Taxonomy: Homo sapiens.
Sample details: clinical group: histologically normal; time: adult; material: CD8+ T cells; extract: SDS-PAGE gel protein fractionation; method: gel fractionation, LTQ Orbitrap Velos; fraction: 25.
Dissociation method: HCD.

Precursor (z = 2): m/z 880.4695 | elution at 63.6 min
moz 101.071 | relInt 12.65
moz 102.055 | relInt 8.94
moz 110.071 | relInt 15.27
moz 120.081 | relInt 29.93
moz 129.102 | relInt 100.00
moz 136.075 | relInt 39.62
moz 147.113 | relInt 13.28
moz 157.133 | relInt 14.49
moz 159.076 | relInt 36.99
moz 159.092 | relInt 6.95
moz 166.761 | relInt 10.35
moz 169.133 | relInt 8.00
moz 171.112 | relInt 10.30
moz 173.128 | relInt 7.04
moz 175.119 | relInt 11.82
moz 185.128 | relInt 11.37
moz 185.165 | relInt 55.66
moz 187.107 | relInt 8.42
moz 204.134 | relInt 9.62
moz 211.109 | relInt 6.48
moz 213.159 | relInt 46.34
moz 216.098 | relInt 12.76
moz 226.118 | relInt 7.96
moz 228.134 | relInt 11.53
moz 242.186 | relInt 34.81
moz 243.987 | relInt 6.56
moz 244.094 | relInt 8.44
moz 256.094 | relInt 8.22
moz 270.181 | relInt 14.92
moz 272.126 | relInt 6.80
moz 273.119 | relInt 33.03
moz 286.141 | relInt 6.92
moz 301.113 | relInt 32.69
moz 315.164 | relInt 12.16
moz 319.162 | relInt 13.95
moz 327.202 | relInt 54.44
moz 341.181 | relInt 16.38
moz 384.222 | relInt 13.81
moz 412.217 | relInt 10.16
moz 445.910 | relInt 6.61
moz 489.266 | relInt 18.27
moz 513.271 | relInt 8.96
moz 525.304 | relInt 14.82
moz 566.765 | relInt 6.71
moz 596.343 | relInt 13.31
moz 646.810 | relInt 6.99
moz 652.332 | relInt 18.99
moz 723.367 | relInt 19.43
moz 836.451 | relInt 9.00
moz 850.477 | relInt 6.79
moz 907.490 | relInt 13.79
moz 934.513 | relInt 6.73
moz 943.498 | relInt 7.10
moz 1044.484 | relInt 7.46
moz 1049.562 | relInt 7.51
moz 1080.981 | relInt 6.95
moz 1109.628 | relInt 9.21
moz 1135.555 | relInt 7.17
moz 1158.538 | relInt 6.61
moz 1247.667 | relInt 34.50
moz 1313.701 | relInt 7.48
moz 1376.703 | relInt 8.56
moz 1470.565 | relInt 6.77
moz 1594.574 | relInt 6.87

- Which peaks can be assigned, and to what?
  * 102.055 = imm. E
* 129.102 = a1
* 136.075 = imm. Y
* 187.107 = y2-NH3
* 204.134 = y2
* 242.186 = a2
* 270.181 = b2
* 286.141 = internal GLD
* 315.164 = internal TAAA
* 319.162 = y3
* 327.202 = internal AAAI
* 341.181 = internal PTAA
* 384.222 = b3
* 412.217 = internal PTAAA
* 489.266 = y5
* 513.271 = b4
* 525.304 = internal PTAAAI
* 652.332 = y6
* 723.367 = y7
* 836.451 = y8
* 907.490 = y9
* 1049.562 = y11
* 1247.667 = y13
* 1376.703 = y14

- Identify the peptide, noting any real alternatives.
  [Carbamyl]-IINEPTAAAIAYGLDKG
Assignment confidence: 99%
Alternatives: -